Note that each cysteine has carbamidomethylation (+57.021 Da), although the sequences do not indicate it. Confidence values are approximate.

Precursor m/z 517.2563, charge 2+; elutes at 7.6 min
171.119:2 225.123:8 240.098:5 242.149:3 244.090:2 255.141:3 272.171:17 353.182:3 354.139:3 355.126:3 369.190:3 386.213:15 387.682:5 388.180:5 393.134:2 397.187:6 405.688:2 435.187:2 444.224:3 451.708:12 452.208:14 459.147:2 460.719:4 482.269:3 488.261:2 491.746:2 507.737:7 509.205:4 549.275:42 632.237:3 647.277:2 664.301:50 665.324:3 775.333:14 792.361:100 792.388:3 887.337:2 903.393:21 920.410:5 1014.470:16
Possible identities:
  LQQDYNPR [0.99]
PTMs: none; Calculated monoisotopic mass: 1032.4989 Da; Explained intensity: 75%; Bond coverage: 6 of 7; Species: Saccharomyces cerevisiae; Measured neutral mass: 1032.498 Da
Peak annotations: 225.123 b2-NH3, 242.149 b2, 244.090 internal QD, 255.141 y2-NH3, 272.171 y2, 353.182 b3-NH3, 369.190 y3-NH3, 386.213 y3, 387.682 y6-H2O++, 451.708 y7-H2O++, 549.275 y4, 647.277 y5-NH3, 664.301 y5, 775.333 y6-NH3, 792.361 y6, 903.393 y7-NH3, 920.410 y7

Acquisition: Sample species: Saccharomyces cerevisiae. Vacuoles were isolated from wild-type and vps35 deletion Saccharomyces cerevisiae grown to stationary phase and analysed by label-free proteomics. The aim was to identify retromer cargoes that accumulate in vacuoles when the retromer subunit Vps35 is missing. Sample conditions: strain: BY4741; material: isolated vacuoles; genotype: vps35 deletion; time: stationary phase. Digestion: trypsin. Mass spectrometer: timsTOF Pro.